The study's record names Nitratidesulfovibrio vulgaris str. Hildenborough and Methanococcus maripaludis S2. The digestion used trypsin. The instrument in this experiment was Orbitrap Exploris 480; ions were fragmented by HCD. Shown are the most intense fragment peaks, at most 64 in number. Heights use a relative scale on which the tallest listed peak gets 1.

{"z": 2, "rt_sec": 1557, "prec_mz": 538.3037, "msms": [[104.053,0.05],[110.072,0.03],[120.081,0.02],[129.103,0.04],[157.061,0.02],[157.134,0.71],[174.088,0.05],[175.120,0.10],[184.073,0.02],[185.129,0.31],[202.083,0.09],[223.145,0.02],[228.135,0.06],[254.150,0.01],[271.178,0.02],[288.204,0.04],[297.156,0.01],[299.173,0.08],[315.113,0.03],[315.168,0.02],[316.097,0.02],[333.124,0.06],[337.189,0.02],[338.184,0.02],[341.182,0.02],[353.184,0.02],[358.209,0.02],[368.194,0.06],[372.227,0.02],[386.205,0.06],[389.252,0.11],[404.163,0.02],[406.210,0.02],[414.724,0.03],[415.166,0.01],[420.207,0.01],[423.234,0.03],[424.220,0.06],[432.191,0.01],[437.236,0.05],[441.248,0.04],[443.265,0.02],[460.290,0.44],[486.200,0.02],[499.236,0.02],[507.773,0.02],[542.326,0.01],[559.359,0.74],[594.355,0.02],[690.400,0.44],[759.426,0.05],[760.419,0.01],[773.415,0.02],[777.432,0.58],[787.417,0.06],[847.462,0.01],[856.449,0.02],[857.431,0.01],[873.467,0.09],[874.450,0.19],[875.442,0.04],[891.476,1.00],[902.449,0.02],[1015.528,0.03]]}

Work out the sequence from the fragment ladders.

At charge 2+, a precursor m/z of 538.3037 gives a neutral mass of 1074.593 Da.

y ladder as read from the C-terminus, with water plus a proton (19.018) as the base:
y1 175.120: +156.102 = R
y2 288.204: +113.084 = L/I
y3 389.252: +101.048 = T
y4 460.290: +71.038 = A
y5 559.359: +99.069 = V
y6 690.400: +131.041 = M
y7 777.432: +87.032 = S
y8 891.476: +114.044 = N
Intact peptide (MH+) less the final y ion: 184.12 = a gap that could be A + L/I

The b-ion series, read from the N-terminus, with a start of 1.007 (one proton):
b2 185.129: +184.122 = a gap that could be A + L/I
b3 299.173: +114.044 = N
b4 386.205: +87.032 = S

These steps get as far as {184.122}NSMVATLR, leaving the gaps open. Any L could be I.

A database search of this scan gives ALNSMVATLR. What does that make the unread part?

AL weighs 184.121, for the gap of 184.122.
Calculated mass 1074.586 Da; observed 1074.593 Da.

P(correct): 99%
Peak annotations:
891.476,y8
559.359,y5
157.134,a2
777.432,y7
460.290,y4
690.400,y6
185.129,b2
874.450,y8-NH3
389.252,y3
175.120,y1
202.083,int. NS
873.467,y8-H2O
299.173,b3
368.194,b4-H2O
228.135,int. LN
386.205,b4
333.124,int. NSM
437.236,y8-H2O^2
174.088,int. NS-CO
104.053,immonium M
759.426,y7-H2O
288.204,y2
315.113,int. NSM-H2O
372.227,y3-NH3
184.073,int. NS-H2O
443.265,y4-NH3
499.236,b5-H2O
337.189,y6-NH3^2
271.178,a3
315.168,int. LNS
358.209,a4
432.191,int. NSMV
542.326,y5-NH3
297.156,int. LNS-H2O